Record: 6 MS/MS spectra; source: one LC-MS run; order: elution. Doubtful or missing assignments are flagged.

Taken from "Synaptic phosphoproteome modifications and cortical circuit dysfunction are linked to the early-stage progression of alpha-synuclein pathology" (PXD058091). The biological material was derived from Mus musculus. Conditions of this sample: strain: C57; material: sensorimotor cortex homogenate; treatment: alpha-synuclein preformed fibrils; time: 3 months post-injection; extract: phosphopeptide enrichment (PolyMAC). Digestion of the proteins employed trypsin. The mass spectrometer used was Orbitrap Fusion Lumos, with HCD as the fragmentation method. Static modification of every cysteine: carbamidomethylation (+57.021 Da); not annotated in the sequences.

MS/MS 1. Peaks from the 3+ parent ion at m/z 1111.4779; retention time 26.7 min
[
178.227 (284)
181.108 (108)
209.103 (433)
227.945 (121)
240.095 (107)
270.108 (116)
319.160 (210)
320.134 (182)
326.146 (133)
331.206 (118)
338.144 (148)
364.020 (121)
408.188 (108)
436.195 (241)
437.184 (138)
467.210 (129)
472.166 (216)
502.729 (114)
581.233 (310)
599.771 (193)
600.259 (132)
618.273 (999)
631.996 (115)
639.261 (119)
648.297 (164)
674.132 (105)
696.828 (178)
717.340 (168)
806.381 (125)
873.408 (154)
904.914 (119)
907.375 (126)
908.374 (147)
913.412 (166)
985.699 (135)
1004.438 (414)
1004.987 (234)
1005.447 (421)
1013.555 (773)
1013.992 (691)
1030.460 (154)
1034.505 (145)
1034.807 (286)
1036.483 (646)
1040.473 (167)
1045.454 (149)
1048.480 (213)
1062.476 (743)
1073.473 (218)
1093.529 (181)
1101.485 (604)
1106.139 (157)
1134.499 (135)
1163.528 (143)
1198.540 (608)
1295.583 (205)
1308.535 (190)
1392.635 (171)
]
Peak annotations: 907.375 (y8), 1004.438 (y9 +P), 502.729 (y9^2), 1101.485 (y10 +P), 1198.540 (y11 +P), 599.771 (y11^2), 1295.583 (y12 +P), 648.297 (y12^2), 1392.635 (y13 +P), 696.828 (y13^2), 1036.483 (y19^2), 1163.528 (y21^2 +SS[+79.9663]), 240.095 (b2-NH3), 326.146 (b3-H3PO4), 908.374 (y8 iso1), 1005.447 (y9 iso1)
Proposed peptides:
1. QQS[+79.9663]QPTKESS[+79.9663]PPREEAPPPPPPTEDSCAK | 0.45
2. QQS[+79.9663]QPT[+79.9663]KESSPPREEAPPPPPPTEDSCAK | 0.10
3. QQS[+79.9663]QPTKES[+79.9663]SPPREEAPPPPPPTEDSCAK | 0.10
4. QQSQPT[+79.9663]KESS[+79.9663]PPREEAPPPPPPTEDSCAK | 0.10
The fragments leave the site open.

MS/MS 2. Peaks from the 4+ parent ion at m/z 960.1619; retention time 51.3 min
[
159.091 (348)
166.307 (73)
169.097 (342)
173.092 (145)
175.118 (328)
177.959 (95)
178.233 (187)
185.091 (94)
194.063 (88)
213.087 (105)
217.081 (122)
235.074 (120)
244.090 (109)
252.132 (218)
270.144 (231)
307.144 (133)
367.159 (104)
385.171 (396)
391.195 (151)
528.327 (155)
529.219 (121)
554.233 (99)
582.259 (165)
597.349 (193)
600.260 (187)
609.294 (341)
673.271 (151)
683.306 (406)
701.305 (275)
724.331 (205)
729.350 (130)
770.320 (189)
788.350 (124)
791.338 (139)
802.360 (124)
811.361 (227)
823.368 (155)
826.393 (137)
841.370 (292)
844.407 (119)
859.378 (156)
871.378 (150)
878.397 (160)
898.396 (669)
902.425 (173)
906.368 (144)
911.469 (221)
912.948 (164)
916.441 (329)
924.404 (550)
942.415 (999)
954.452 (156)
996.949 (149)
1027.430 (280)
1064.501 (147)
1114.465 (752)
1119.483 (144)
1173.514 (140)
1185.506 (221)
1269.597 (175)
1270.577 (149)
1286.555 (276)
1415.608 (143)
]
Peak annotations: 175.118 (y1 +R), 391.195 (y3 +SE), 609.294 (y5 +FA), 724.331 (y6 +D), 811.361 (y7 +S), 898.396 (y8 +S), 1027.430 (y9 +E), 1114.465 (y10 +S), 1185.506 (y11 +A), 1286.555 (y12 +T), 1415.608 (y13 +E), 528.327 (b5), 597.349 (b6-H3PO4), 924.404 (b17-NH3^2), 159.091 (immonium W)
Proposed peptides:
1. RTAAKS[+79.9663]PDLSNQNSDQANEEWETASESSDFASER | 0.70
2. RTAAKSPDLS[+79.9663]NQNSDQANEEWETASESSDFASER | 0.10
3. RTAAKSPDLSNQNS[+79.9663]DQANEEWETASESSDFASER | 0.05
The fragments leave the site open.
Species: Mus musculus

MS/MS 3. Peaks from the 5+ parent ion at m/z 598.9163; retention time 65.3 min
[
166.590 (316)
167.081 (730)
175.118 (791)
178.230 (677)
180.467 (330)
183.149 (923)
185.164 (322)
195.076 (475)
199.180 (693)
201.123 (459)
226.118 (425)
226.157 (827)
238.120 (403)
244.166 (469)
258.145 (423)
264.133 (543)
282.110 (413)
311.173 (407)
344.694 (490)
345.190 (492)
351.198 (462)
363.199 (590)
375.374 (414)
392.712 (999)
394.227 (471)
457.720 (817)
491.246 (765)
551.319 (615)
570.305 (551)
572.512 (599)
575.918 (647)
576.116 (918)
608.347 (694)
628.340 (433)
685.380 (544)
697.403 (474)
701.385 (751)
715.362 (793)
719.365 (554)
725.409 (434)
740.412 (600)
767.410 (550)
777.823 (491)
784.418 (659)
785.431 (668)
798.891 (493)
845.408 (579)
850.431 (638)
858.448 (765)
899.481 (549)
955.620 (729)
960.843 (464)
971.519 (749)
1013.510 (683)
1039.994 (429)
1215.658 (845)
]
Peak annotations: 491.246 (y4), 701.385 (y6 +PI), 351.198 (y6^2), 226.157 (b2 +KP), 551.319 (b5 +LPD), 344.694 (b6^2 +H), 394.227 (b7^2 +V), 1215.658 (b11), 608.347 (b11^2), 899.481 (b16^2), 258.145 (y2-NH3), 784.418 (y7-H3PO4), 392.712 (y7-H3PO4^2)
Proposed peptides:
1. KPLPDHVSIVEPKDEILPTT[+79.9663]PISEQK | 0.75
2. KPLPDHVSIVEPKDEILPT[+79.9663]TPISEQK | 0.10
The fragments leave the site open.
Species: Mus musculus

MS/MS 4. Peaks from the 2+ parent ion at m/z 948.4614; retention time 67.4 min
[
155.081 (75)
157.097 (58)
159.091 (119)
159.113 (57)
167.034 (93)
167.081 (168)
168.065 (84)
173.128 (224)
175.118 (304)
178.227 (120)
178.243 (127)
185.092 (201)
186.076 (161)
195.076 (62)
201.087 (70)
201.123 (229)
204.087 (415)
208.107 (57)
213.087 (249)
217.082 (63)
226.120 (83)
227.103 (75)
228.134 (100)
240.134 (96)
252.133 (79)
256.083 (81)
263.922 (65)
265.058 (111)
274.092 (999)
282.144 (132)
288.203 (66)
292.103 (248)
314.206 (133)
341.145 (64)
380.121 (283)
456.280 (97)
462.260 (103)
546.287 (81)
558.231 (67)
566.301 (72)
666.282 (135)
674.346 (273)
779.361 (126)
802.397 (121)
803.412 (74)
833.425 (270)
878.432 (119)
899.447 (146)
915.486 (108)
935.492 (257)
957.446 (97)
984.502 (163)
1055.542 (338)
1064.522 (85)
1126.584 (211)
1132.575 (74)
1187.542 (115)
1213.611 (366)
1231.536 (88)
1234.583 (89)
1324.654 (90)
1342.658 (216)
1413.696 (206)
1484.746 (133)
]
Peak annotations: 175.118 (y1 +R), 546.287 (y4 +ELE), 674.346 (y6 +GA), 802.397 (y7 +Q), 915.486 (y8 +L), 201.123 (b2 +SL), 314.206 (b3 +L), 456.280 (b5 +AA), 984.502 (y9-H3PO4), 1055.542 (y10-H3PO4), 1126.584 (y11-H3PO4), 1213.611 (y12-H3PO4), 1342.658 (y13-H3PO4), 1413.696 (y14-H3PO4), 173.128 (a2)
Proposed peptides:
1. SLLAAESAAS[+79.9663]LQGAELER | 0.99
Mods: phosphorylation on S10 | Explained intensity: 31% | Species: Mus musculus | Order not fixed by the main ion series: S1-L2, E6-S10, G13-A14, E15-E17

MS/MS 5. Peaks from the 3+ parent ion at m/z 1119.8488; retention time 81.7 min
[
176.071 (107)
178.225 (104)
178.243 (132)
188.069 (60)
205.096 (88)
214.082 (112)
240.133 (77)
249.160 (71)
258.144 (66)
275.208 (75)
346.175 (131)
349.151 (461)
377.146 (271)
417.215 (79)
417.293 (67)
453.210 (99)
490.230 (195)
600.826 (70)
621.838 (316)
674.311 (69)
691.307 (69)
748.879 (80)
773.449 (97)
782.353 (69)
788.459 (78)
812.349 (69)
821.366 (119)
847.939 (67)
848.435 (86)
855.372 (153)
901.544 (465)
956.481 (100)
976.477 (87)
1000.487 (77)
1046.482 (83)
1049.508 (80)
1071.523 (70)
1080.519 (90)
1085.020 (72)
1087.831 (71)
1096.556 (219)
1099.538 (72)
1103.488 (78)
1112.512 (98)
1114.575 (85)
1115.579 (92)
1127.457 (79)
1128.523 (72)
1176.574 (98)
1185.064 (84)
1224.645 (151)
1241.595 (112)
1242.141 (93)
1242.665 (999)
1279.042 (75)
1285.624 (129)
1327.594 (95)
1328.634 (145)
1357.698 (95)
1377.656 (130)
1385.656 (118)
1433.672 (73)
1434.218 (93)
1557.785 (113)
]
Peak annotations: 275.208 (y2 +KK), 788.459 (y6), 901.544 (y7 +I), 1242.665 (y10 +PED), 621.838 (y10^2), 1357.698 (y11 +D), 1557.785 (y13 +SL), 847.939 (y14^2 +H), 1185.064 (y20^2), 1241.595 (y21^2 +I), 1328.634 (y23^2 +SS), 1385.656 (y24^2 +N), 1224.645 (y10-H2O), 1176.574 (y20-NH3^2), 1433.672 (y25-NH3^2), 214.082 (b3-H3PO4), 377.146 (b4-H3PO4), 490.230 (b5-H3PO4), 691.307 (b7-H3PO4), 453.210 (HSLD internal), 848.435 (y14^2 iso1)
Proposed peptides:
1. SGS[+79.9663]YLNSSINSAWSEHSLDPEDIRDELKK | 0.55
2. S[+79.9663]GSYLNSSINSAWSEHSLDPEDIRDELKK | 0.40
The fragments leave the site open.
Species: Mus musculus

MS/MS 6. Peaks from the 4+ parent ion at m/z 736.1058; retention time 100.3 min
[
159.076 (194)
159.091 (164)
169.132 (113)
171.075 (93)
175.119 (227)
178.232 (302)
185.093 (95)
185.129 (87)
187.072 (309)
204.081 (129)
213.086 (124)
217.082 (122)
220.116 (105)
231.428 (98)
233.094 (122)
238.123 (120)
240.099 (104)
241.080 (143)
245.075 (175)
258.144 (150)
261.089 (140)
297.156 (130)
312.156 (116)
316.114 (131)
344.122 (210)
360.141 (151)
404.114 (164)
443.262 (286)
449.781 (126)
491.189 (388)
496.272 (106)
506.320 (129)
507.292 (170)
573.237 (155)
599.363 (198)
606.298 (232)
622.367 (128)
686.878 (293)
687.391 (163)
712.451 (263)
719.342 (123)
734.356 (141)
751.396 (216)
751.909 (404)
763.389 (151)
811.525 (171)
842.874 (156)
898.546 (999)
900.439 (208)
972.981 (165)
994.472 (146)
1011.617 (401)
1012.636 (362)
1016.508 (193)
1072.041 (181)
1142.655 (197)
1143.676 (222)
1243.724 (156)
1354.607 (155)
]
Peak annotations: 443.262 (y4), 599.363 (y5 +R), 712.451 (y6 +L), 811.525 (y7 +V), 898.546 (y8 +S), 449.781 (y8^2), 1011.617 (y9 +L), 506.320 (y9^2), 1142.655 (y10 +M), 1243.724 (y11 +T), 622.367 (y11^2), 686.878 (y12^2 +E), 751.396 (y13^2 +E), 187.072 (b2 +AD), 316.114 (b3 +E), 900.439 (b8), 258.144 (y2-NH3), 606.298 (b11-H3PO4^2), 159.076 (a2), 217.082 (DE-CO internal), 233.094 (TM internal), 245.075 (DE internal), 261.089 (EM internal), 297.156 (PAQ internal), 360.141 (EET internal)
Proposed peptides:
1. ADEQLKQSLS[+79.9663]EMEETMLSVLRPAQK | 0.85
2. ADEQLKQS[+79.9663]LSEMEETMLSVLRPAQK | 0.15
The fragments leave the site open.
Mods: phosphorylation on S10 | Explained intensity: 49% | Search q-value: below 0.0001 | Species: Mus musculus | Order not fixed by the main ion series: A1-D2, Q4-S8, L9-M12, P22-K25